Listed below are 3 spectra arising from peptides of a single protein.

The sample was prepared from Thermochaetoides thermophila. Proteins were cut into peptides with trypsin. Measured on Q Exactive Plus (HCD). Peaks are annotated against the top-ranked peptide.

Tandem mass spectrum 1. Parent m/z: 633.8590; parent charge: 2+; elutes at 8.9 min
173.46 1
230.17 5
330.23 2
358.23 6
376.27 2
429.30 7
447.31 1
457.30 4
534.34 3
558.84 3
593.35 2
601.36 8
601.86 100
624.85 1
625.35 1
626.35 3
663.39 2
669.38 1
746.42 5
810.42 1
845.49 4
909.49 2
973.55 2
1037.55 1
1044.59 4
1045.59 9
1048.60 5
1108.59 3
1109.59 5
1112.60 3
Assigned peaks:
* 376.27 = y1 +K(tmt)
* 447.31 = y2 +A
* 534.34 = y3 +S
* 663.39 = y4 +E
* 810.42 = y5 +M(ox)
* 909.49 = y6 +V
* 358.23 = b1 +(tmt)-Q
* 457.30 = b2 +V
* 746.42 = y5-CH4SO
* 845.49 = y6-CH4SO
* 669.38 = b4-CH4SO
* 330.23 = a1
* 429.30 = a2
* 601.86 = parent-CH4SO(2+)
* 624.85 = parent-H2O(2+)
* 625.35 = parent-NH3(2+)
* 230.17 = tag ion
Proposed peptides: {"(tmt)-QVM(ox)ESAK(tmt)": "confident"}

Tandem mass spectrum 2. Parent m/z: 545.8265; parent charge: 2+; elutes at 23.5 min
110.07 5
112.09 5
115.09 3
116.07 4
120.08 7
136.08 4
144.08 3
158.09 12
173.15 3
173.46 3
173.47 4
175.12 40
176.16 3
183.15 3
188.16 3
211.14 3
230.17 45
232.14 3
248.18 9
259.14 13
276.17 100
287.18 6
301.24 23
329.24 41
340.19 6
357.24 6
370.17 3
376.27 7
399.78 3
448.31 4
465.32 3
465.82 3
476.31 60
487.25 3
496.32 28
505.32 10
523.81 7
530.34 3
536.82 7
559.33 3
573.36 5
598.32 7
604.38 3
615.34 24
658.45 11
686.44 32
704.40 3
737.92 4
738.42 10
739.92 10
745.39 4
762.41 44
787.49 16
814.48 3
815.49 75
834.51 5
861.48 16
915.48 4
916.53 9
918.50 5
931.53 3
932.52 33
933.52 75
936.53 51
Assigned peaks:
* 175.12 = y1 +R
* 276.17 = y2 +T
* 615.34 = y5 +PLE
* 762.41 = y6 +F
* 329.24 = b1 +(tmt)-V
* 476.31 = b2 +F
* 573.36 = b3 +P
* 686.44 = b4 +L
* 815.49 = b5 +E
* 916.53 = b6 +T
* 158.09 = y1-NH3
* 259.14 = y2-NH3
* 598.32 = y5-NH3
* 745.39 = y6-NH3
* 301.24 = a1
* 448.31 = a2
* 658.45 = a4
* 787.49 = a5
* 536.82 = parent-H2O(2+)
* 183.15 = internal PL-CO
* 211.14 = internal PL
* 340.19 = internal PLE
* 487.25 = internal FPLE
* 112.09 = Imm-R-NH3
* 120.08 = Imm-F
* 230.17 = tag ion
Proposed peptides: {"(tmt)-VFPLETR": "confident"}

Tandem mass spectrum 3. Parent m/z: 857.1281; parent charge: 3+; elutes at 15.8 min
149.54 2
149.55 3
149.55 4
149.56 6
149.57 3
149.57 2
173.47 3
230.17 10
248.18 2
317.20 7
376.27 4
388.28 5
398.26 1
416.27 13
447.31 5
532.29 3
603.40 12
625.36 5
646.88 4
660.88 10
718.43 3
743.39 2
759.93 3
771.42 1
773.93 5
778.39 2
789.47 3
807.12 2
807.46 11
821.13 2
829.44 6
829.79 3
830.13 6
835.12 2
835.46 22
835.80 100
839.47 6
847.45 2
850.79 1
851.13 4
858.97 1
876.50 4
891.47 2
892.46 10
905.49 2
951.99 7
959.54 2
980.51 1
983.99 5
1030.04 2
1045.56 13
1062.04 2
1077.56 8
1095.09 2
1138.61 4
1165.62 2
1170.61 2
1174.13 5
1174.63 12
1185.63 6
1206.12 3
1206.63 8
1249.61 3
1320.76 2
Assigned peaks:
* 376.27 = y1 +K(tmt)
* 447.31 = y2 +A
* 603.40 = y4 +GV
* 718.43 = y5 +D
* 789.47 = y6 +A
* 876.50 = y7 +S
* 839.47 = y12(2+)
* 1077.56 = y16(2+)
* 317.20 = b1 +(tmt)-S
* 416.27 = b2 +V
* 892.46 = b6
* 625.36 = b7(2+) +K(tmt)
* 1320.76 = b8 +A
* 660.88 = b8(2+)
* 773.93 = b10(2+) +PE
* 847.45 = b11(2+) +M(ox)
* 983.99 = b14(2+) +SAD
* 1062.04 = b16(2+) +GV
* 959.54 = y8-CH4SO
* 1185.63 = y10-CH4SO
* 807.46 = y12-CH4SO(2+)
* 1045.56 = y16-CH4SO(2+)
* 398.26 = b2-H2O
* 388.28 = a2
* 835.80 = parent-CH4SO(3+)
* 851.13 = parent-H2O(3+)
* 905.49 = internal PTYDK(tmt)A
* 230.17 = tag ion
Proposed peptides: {"(tmt)-SVPTYDK(tmt)APEM(ox)SADGVAK(tmt)": "confident"}

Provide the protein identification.
2,3-bisphosphoglycerate-independent phosphoglycerate mutase (CTHT_0016420, G0S293, Chaetomium thermophilum).

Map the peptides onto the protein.
QVMESAK (104-110), VFPLETR (350-356), SVPTYDKAPEMSADGVAK (368-385).

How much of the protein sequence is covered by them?
The peptides include 32 of the 519 residues of the protein (6%).